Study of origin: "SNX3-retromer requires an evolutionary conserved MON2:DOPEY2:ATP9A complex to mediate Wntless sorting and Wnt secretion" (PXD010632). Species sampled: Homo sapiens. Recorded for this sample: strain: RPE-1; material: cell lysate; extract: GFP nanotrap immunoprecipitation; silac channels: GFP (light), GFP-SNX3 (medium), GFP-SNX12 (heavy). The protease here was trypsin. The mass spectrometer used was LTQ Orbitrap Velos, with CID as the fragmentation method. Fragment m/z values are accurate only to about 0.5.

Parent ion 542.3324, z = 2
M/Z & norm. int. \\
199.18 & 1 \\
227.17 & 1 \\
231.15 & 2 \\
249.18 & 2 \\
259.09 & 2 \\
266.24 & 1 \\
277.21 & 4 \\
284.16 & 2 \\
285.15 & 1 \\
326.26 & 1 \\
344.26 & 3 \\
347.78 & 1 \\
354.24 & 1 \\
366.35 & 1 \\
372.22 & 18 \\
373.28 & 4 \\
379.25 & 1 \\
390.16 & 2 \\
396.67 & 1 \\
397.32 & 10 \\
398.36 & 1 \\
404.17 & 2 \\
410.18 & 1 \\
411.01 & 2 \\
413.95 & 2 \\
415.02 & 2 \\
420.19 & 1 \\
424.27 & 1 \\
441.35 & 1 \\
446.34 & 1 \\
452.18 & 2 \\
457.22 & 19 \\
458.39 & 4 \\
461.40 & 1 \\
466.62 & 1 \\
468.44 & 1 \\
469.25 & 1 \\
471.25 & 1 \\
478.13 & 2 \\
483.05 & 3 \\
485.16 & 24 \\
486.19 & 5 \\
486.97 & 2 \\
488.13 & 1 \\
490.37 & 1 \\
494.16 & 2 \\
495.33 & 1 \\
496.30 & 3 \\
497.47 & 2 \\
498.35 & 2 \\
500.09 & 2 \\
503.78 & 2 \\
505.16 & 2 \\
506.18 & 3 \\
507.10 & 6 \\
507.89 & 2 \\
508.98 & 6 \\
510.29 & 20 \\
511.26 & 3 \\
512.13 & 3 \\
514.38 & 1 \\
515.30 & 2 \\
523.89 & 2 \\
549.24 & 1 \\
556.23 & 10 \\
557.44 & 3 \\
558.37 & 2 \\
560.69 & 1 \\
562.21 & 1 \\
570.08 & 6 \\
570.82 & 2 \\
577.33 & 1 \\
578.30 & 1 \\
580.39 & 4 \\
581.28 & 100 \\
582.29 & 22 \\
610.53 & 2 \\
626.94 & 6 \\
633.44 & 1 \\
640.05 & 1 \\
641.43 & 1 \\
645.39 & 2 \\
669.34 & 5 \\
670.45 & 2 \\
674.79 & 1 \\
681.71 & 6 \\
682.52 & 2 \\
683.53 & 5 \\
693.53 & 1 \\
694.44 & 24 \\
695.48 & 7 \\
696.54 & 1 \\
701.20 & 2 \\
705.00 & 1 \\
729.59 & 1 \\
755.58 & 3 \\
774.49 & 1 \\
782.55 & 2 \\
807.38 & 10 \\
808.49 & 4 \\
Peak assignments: {"397.32": "y3", "510.29": "y4", "581.28": "y5", "694.44": "y6", "807.38": "y7", "277.21": "b2", "372.22": "b3-H2O", "485.16": "b4-H2O", "556.23": "b5-H2O", "669.34": "b6-H2O", "373.28": "b3-H2O isotope", "398.36": "y3 isotope", "486.19": "b4-H2O isotope", "511.26": "y4 isotope", "582.29": "y5 isotope", "670.45": "b6-H2O isotope", "695.48": "y6 isotope", "808.49": "y7 isotope"}
Interpretation: EFLIALLEK(+8.01) (confidence 99%)
Modifications: a heavy SILAC label on K9 | Molecular formula: C46[13C]6H86N8[15N]2O14 | Matched intensity: 60% | Bond coverage: 5 of 8 | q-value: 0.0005 | From protein: DnaJ homolog subfamily C member 13 (DNAJC13, O75165) | Location: 2001-2009 | Protein's organism: Homo sapiens | Order not shown by the fragments: E1-F2, L7-K9